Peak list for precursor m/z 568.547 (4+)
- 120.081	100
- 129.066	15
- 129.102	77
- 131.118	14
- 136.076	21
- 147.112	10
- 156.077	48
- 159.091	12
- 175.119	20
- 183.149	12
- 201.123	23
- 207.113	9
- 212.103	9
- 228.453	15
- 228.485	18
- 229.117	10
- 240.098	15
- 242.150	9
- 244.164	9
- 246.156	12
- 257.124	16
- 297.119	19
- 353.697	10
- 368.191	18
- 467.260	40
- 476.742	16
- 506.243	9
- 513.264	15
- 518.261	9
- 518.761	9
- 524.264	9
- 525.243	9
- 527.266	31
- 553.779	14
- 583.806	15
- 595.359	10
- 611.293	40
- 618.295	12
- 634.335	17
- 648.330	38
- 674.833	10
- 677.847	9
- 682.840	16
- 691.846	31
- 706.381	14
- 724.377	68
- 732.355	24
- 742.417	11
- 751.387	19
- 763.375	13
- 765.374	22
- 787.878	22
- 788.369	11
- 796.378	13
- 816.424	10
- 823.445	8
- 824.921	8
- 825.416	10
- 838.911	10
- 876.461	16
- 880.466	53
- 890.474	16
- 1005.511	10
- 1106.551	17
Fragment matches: 156.077 y1 +H | 257.124 y2 +T | 129.066 y2++ | 467.260 y4 +PL | 595.359 y5 +K | 742.417 y6 +F | 724.377 y12++ | 476.742 b8++ | 527.266 b9++ +T | 583.806 b10++ +L | 648.330 b11++ +E | 691.846 b12++ +S | 765.374 b13++ +F | 838.911 b14++ +F | 518.261 b9-H2O++ | 682.840 b12-H2O++ | 120.081 imm(F) | 518.761 b9-H2O++ M+1
First choice: RPRPEGMQTLESFFKPLTH, probability 99%
Elemental formula: C102H159N29O28S | Explained intensity: 40% | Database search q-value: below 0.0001 | Protein match: DNA polymerase eta (POLH, Q9Y253) | Protein's organism: Homo sapiens | Precursor neutral mass: 2270.159 Da

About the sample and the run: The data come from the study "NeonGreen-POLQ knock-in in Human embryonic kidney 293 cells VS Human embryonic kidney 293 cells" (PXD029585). This one is from Homo sapiens. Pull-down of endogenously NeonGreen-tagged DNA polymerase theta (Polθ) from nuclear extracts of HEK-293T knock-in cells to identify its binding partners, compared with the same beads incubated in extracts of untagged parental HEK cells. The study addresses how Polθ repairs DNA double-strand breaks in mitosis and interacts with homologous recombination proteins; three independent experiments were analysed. Sample details: strain: HEK-293T; material: nuclear extract; extract: mNeonGreen-Trap immunoprecipitation. The peptides result from digestion with trypsin. Fragmentation was carried out by HCD, with Orbitrap Exploris 480 as the instrument.